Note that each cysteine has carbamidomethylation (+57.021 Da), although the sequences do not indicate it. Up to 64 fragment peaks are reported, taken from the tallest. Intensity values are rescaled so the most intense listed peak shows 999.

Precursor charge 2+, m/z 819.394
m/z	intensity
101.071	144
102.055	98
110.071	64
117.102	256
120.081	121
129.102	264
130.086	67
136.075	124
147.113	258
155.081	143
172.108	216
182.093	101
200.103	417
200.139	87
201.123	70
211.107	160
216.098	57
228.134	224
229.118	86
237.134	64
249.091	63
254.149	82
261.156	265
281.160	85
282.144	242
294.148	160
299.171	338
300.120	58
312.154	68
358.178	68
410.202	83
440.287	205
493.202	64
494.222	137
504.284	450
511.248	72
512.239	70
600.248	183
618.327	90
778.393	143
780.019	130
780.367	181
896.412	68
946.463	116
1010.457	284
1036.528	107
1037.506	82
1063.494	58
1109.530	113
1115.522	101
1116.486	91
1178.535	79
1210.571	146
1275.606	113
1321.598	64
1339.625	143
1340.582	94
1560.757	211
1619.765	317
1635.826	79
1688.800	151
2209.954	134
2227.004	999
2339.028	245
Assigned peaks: y1 +K at 147.113, y2 +M[+15.9949] at 294.148, y4 +PL at 504.284, y5 +N at 618.327, y7 +DY at 896.412, y8 +N at 1010.457, y9 +V at 1109.530, y10 +T at 1210.571, y11 +E at 1339.625, b2 +QA at 200.103, b3 +V at 299.171, y1-18 at 129.102, y1-17 at 130.086, y4-64 at 440.287, y8-64 at 946.463, y11-18 at 1321.598, b2-18 at 182.093, b3-18 at 281.160, b3-17 at 282.144, b4-18 at 410.202, b5-18 at 511.248, b5-17 at 512.239, b10-18 at 1116.486, a1 at 101.071, a2 at 172.108, internal-PLM[+15.9949] at 358.178, Imm-E at 102.055, Imm-Y at 136.075
Ranking:
#1 QAVETVNDYNPLM[+15.9949]K, 0.99
Modified residues: oxidation on M13 | Elemental formula: C70H112N18O25S | Monoisotopic mass: 1636.7767 Da | Source protein: Cytoplasmic dynein 1 heavy chain 1 (dync1h1, Q2LEK1) | Position in protein: 323-336

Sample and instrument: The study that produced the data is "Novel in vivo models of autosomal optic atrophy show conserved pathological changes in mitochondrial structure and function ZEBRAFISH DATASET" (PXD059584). organism=Danio rerio. Recorded for this sample: material: larval heads. Peptides were generated by digestion with trypsin. Recorded on Q Exactive. Fragments with a clear isotope pattern were recalculated as singly charged ions.